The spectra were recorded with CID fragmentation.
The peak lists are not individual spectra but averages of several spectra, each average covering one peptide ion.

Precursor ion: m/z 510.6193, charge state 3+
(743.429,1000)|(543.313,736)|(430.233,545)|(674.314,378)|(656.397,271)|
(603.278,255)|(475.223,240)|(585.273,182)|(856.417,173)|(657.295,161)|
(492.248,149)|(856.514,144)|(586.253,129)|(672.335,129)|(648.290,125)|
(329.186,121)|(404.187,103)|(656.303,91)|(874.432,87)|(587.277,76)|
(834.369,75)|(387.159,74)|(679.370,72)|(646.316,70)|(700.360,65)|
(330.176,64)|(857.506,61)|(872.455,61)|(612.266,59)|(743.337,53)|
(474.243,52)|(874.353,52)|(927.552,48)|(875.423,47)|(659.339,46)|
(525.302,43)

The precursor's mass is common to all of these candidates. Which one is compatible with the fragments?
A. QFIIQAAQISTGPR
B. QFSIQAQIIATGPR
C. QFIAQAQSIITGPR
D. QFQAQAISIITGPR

Answer: D
Match counts for b and y ions: 2 for A, 2 for B, 7 for C and 12 for D.

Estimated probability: 99%
Assignments: 329.19 = y3+, 387.16 = b3-NH3+, 404.19 = b3+, 430.23 = y4+, 475.22 = b4+, 525.30 = y5-H2O+, 543.31 = y5+, 585.27 = b5-H2O+, 586.25 = b5-NH3+, 603.28 = b5+, 646.32 = a6+, 656.30 = b6-H2O+, 656.40 = y6+, 657.30 = b6-NH3+, 674.31 = b6+, 743.43 = y7+, 856.42 = b8-H2O+, 856.51 = y8+, 857.51 = y8+ 13C, 874.43 = b8+, 875.42 = b8+ 13C, 927.55 = y9+